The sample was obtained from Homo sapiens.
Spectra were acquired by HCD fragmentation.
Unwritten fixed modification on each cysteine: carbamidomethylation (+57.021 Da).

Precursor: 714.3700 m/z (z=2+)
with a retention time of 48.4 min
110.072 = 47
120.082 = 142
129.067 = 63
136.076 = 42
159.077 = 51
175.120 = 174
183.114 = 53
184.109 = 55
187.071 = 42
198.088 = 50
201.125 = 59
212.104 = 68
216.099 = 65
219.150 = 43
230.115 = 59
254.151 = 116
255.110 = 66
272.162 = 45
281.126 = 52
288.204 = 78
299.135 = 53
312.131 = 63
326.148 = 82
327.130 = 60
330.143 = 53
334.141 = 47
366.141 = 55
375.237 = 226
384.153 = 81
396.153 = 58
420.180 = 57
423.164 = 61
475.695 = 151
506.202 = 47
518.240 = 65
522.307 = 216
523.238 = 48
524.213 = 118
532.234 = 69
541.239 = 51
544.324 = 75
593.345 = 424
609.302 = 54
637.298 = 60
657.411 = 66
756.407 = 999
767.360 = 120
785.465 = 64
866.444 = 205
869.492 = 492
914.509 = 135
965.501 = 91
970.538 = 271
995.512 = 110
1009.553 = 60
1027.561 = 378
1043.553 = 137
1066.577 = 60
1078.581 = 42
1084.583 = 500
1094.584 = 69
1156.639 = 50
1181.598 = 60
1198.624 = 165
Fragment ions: y1 (175.12), y2 (288.20), y3 (375.24), y4 (522.31), y5 (593.35), y6 (756.41), y7 (869.49), y8 (970.54), y9 (1027.56), y10 (1084.58), y11 (1198.62), b2 (129.07), b3 (230.12), y9-H2O (1009.55), y10-H2O (1066.58), y11-NH3 (1181.60), b3-H2O (212.10), b4-H2O (326.15), b4-NH3 (327.13), b5-NH3 (384.15), b7-H2O (541.24), internal GT (159.08), internal SL-H2O (183.11), internal TN-H2O (198.09), internal SL (201.13), internal TN (216.10), internal GTI-H2O (254.15), internal GTI (272.16), internal GTNG (330.14), immonium F (120.08), immonium Y (136.08)
Possible sequences:
* AGTNGGTIYAFSLR, probability 99%
Modified residues: none
Elemental formula: C63H98N18O20
Calculated monoisotopic mass: 1426.7205 Da
Matched intensity: 68%
Backbone bonds with an ion: 12 of 13
Source protein: LLGL scribble cell polarity complex component 2 (LLGL2, Q6P1M3)
Location: 735-748
Precursor neutral mass: 1426.725 Da
Residues whose order the peaks leave open: A1-G2